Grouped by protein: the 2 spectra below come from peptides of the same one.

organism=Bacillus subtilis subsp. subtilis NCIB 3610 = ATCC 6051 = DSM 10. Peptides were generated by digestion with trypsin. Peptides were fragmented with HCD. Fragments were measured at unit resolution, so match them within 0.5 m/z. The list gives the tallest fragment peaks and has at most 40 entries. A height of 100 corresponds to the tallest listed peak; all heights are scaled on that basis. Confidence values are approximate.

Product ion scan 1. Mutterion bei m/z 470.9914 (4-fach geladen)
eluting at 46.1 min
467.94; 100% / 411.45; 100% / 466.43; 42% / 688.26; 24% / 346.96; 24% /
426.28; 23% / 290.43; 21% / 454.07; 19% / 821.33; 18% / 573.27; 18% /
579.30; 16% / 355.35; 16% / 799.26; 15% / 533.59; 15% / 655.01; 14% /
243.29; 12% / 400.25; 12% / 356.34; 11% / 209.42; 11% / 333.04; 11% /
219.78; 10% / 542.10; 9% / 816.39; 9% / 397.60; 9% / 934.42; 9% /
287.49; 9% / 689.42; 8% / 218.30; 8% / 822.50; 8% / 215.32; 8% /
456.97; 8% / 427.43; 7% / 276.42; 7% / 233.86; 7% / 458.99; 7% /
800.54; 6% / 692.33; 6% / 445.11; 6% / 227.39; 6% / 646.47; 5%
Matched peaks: 218.30 (y2 +AK), 355.35 (y3 +H), 426.28 (y4 +A), 573.27 (y5 +F), 287.49 (y5++), 688.26 (y6 +D), 816.39 (y7 +Q), 233.86 (b4++), 579.30 (b5 +L), 290.43 (b5++), 692.33 (b6 +L), 346.96 (b6++), 821.33 (b7 +E), 411.45 (b7++), 934.42 (b8 +L), 467.94 (b8++), 533.59 (b9++ +M), 655.01 (b11++ +QD), 458.99 (b8-H2O++), 427.43 (y4 isotope), 689.42 (y6 isotope), 822.50 (b7 isotope)
Interpretation: GRDHLLELMQDFAHAK (very strong, 99%)

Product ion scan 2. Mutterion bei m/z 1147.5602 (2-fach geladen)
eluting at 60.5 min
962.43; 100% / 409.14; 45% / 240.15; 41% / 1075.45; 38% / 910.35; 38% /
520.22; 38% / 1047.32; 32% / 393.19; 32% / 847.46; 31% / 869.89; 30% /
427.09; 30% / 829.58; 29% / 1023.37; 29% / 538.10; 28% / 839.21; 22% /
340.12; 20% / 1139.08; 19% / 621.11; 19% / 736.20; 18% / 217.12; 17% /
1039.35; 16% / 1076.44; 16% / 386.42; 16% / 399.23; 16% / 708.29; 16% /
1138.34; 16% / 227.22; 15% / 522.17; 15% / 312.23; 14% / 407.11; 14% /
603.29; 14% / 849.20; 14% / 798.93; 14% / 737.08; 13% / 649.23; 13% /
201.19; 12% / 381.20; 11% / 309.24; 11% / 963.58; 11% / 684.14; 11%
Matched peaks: 393.19 (y3 +SMR), 522.17 (y4 +E), 621.11 (y5 +V), 708.29 (y6 +S), 839.21 (y7 +M), 910.35 (y8 +A), 1023.37 (y9 +L), 869.89 (y15++), 340.12 (b3 +(-17.03)-QDL), 427.09 (b4 +S), 684.14 (b6 +EK), 847.46 (b7 +Y), 962.43 (b8 +D), 1075.45 (b9 +I), 603.29 (y5-H2O), 409.14 (b4-H2O), 538.10 (b5-H2O), 312.23 (a3), 399.23 (a4), 1138.34 (parent-H2O++), 963.58 (b8 isotope), 1076.44 (b9 isotope)
Interpretation: (-17.03)-QDLSEKYDIPVLAMSVESMR (very strong, 99%)

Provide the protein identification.
Stage IV sporulation protein A (spoIVA, P35149).

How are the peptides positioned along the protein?
QDLSEKYDIPVLAMSVESMR (202-221), GRDHLLELMQDFAHAK (332-347).

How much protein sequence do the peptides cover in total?
Of 492 residues, they cover 36 (7%).